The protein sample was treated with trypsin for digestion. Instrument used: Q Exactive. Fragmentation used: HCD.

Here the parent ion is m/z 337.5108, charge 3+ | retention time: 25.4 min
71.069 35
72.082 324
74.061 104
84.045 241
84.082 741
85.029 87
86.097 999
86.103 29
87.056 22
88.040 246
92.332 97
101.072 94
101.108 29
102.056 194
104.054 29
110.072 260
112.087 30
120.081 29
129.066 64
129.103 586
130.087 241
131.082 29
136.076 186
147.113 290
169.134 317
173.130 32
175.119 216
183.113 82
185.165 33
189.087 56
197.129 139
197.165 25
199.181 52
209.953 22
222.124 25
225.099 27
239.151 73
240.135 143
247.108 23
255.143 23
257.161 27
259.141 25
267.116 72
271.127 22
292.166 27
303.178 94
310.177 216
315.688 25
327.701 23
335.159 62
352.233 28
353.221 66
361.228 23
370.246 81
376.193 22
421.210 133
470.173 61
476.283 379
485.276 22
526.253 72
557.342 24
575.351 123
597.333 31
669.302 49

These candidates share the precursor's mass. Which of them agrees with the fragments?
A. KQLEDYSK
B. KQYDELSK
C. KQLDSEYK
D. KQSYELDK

Select C (KQLDSEYK). Series b and y, matched ions: 4 for A, 3 for B, 7 for C and 3 for D.

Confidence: 0.99
Fragment matches: imm L/I at 86.10, imm K-NH3 at 84.08, y1-H2O at 129.10, y1 at 147.11, imm D at 88.04, y1-NH3 at 130.09, imm E-H2O at 84.05, y2 at 310.18, imm E at 102.06, imm Y at 136.08, b2-NH3 at 240.14, y3-H2O at 421.21, y1++ at 74.06, imm Q at 101.07, b3 at 370.25, b2-H2O at 239.15, y4 at 526.25, b3-NH3 at 353.22, a1 at 101.11, b3-H2O at 352.23, b2 at 257.16, y2-H2O at 292.17, b4 at 485.28